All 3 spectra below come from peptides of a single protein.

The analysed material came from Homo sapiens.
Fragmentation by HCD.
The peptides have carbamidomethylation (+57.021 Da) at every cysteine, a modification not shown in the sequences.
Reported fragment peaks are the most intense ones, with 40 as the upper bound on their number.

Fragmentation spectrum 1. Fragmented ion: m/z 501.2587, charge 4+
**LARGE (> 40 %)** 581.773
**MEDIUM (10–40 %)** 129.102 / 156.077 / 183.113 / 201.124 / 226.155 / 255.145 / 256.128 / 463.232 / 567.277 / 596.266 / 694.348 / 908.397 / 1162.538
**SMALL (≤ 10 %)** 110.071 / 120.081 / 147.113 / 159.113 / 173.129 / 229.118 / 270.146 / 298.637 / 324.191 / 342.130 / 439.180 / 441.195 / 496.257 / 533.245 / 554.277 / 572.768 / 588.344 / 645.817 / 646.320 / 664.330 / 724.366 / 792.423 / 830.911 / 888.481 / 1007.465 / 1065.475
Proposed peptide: EVISSVPKPPEDKPEDVH
Posterior probability: 0.99
Ion assignments:
y1: 156.077
y2: 255.145
y5: 596.266
y5^2: 298.637
y6: 724.366
y9: 1065.475
y9^2: 533.245
y10: 1162.538
y10^2: 581.773
y11^2: 645.817
y12^2: 694.348
y12^3: 463.232
y13^3: 496.257
y15^2: 830.911
y15^3: 554.277
b2: 229.118
y10-H2O^2: 572.768
b3-H2O: 324.191
a2: 201.124
int(PK): 226.155
int(PED): 342.130
int(PPED): 439.180
int(PEDV): 441.195
int(PPEDK): 567.277
int(PKPPED): 664.330
imm(H): 110.071
y11^2 M+1: 646.320

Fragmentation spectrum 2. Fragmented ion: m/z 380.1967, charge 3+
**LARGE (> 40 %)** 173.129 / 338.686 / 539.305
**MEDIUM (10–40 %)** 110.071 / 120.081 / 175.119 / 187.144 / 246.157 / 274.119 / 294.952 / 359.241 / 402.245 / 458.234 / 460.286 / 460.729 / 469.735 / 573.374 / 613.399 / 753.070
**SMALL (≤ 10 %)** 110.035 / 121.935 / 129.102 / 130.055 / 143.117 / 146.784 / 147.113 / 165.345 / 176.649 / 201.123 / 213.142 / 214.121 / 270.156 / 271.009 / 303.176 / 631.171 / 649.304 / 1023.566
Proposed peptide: SLFDHHVQR
Posterior probability: 0.99
Ion assignments:
y1: 175.119
y2: 303.176
y3: 402.245
y4: 539.305
y4^2: 270.156
y5^2: 338.686
y7^2: 469.735
b2: 201.123
y7-H2O^2: 460.729
a2: 173.129
imm(H): 110.071
imm(F): 120.081

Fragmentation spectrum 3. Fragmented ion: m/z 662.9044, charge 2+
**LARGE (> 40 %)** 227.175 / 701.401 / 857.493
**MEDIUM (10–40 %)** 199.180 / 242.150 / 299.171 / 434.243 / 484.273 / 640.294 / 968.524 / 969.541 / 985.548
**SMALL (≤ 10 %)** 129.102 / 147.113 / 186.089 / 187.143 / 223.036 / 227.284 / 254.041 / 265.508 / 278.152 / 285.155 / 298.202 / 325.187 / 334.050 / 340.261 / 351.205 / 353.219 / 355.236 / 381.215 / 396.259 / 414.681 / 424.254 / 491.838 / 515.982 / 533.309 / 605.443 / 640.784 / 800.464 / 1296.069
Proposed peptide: LLIQGVPAVGVMK
Posterior probability: 0.99
Ion assignments:
y1: 147.113
y2: 278.152
y4: 434.243
y5: 533.309
y7: 701.401
y7^2: 351.205
y8: 800.464
y9: 857.493
y10: 985.548
b2: 227.175
b3: 340.261
y1-H2O: 129.102
y10-NH3: 968.524
a2: 199.180
int(QG): 186.089
int(IQ): 242.150
int(QGV): 285.155
int(IQG): 299.171
int(GVPA): 325.187
int(LIQ): 355.236
int(PAVGV): 424.254

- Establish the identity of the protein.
  RNA-binding protein 48 (RBM48, Q5RL73).

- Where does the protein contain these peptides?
  SLFDHHVQR (10-18), LLIQGVPAVGVMK (48-60), EVISSVPKPPEDKPEDVH (339-356).

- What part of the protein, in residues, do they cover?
  Out of 367 residues, 40; that is 11%.